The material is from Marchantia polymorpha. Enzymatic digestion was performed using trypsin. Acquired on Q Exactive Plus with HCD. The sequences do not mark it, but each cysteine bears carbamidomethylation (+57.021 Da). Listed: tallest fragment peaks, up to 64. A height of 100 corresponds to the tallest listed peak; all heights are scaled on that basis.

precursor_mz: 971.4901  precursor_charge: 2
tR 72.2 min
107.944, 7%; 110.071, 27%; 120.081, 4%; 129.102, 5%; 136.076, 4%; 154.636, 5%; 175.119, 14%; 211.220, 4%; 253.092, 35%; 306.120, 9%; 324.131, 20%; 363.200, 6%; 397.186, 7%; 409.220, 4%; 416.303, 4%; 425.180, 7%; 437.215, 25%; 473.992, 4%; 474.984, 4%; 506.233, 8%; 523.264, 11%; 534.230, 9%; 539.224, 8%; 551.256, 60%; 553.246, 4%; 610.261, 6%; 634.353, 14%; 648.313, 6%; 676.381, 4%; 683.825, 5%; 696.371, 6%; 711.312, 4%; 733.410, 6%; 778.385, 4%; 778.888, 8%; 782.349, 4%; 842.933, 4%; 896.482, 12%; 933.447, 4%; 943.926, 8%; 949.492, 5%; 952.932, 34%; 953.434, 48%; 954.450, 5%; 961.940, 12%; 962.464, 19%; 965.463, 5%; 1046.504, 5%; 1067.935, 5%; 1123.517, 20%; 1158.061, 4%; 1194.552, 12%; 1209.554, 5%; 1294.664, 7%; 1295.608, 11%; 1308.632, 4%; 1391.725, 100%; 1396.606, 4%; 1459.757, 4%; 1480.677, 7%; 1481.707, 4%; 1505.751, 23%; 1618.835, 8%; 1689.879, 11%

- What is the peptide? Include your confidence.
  {"HDALNPGNNLYVTGLSTR": 0.99}

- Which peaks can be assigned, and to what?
  110.071 is H immonium, 136.076 is Y immonium, 175.119 is y1, 253.092 is b2, 306.120 is b3-H2O, 324.131 is b3, 363.200 is y3, 409.220 is a4, 437.215 is b4, 523.264 is a5, 534.230 is b5-NH3, 551.256 is b5, 634.353 is y6, 648.313 is b6, 696.371 is y13++, 733.410 is y7, 896.482 is y8, 1046.504 is b10, 1209.554 is b11, 1294.664 is y12, 1308.632 is b12, 1391.725 is y13, 1505.751 is y14, 1618.835 is y15, 1689.879 is y16

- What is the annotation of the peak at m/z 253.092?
  m/z 253.092 corresponds to b2, i.e. the first 2 residues (HD), charge 1+.

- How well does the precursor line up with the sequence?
  Calc. m/z 971.4925, error -2.5 ppm.

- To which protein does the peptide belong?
  RRM domain-containing protein (AXG93_3437s1030, A0A176W0S2), residues 50 to 67.